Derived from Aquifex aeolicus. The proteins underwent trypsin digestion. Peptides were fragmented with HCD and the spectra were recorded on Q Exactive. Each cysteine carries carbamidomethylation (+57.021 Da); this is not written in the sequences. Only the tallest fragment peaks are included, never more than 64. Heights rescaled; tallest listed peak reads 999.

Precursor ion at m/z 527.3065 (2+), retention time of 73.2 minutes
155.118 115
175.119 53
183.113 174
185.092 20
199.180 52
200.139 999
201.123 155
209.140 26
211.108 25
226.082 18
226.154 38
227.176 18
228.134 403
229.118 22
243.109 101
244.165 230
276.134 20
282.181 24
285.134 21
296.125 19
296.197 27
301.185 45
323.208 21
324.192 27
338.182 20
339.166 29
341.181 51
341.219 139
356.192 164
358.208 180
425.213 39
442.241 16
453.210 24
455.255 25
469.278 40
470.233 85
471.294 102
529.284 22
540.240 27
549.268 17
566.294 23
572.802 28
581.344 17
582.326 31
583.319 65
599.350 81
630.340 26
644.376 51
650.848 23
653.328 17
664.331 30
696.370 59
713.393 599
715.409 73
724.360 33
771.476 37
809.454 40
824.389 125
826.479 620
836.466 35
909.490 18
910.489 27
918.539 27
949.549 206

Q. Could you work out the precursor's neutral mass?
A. 1052.598 Da, where the mass equals 2 times (m/z − 1.00728).

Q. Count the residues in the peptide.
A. The peptide has 9 residues.

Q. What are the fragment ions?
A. [(244.165, "y2 +PK"), (358.208, "y3 +N"), (471.294, "y4 +L"), (599.350, "y5 +Q"), (713.393, "y6 +N"), (826.479, "y7 +I"), (228.134, "b2 +NL"), (341.219, "b3 +I"), (583.319, "b5 +NQ"), (226.154, "y2-H2O"), (341.181, "y3-NH3"), (582.326, "y5-NH3"), (696.370, "y6-NH3"), (809.454, "y7-NH3"), (211.108, "b2-NH3"), (323.208, "b3-H2O"), (324.192, "b3-NH3"), (566.294, "b5-NH3"), (200.139, "a2"), (199.180, "internal-LI-CO"), (227.176, "internal-LI"), (243.109, "internal-NQ"), (356.192, "internal-INQ"), (469.278, "internal-LINQ"), (470.233, "internal-NQLN")]

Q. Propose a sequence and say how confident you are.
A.
1. NLINQLNPK: 99%

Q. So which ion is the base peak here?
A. Assignment for m/z 200.139: a2, i.e. the first 2 residues (NL), charge 1+, minus CO.

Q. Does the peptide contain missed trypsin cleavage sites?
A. Zero.

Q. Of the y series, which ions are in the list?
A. y2, y3, y4, y5, y6 and y7.

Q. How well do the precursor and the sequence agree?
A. Referenced to the computed m/z of 527.3062, the error is +0.6 ppm.